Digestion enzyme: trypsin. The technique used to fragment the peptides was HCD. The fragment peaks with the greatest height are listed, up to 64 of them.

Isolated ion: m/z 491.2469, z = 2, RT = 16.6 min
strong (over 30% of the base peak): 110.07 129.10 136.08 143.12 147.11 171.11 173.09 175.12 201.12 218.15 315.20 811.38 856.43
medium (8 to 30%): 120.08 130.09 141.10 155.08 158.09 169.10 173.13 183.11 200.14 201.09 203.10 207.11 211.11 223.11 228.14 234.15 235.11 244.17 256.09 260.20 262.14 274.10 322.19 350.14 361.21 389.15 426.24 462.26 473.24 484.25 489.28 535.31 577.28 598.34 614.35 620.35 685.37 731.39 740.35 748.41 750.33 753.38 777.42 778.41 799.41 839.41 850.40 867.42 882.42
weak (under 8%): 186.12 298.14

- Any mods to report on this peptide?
  No, there is none to report.

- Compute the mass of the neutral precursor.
  980.479 Da, i.e. (m/z − 1.00728) × 2.

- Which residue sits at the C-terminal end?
  Lysine, written K.

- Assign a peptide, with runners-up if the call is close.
  VAAYDTVDK
Estimated confidence: confident, 99%

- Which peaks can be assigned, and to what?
  147.11 is y_1 | 262.14 is y_2 | 361.21 is y_3 | 462.26 is y_4 | 577.28 is y_5 | 740.35 is y_6 | 811.38 is y_7 | 882.42 is y_8 | 171.11 is b_2 | 129.10 is y_1-H2O | 130.09 is y_1-NH3 | 143.12 is a_2 | 136.08 is imm Y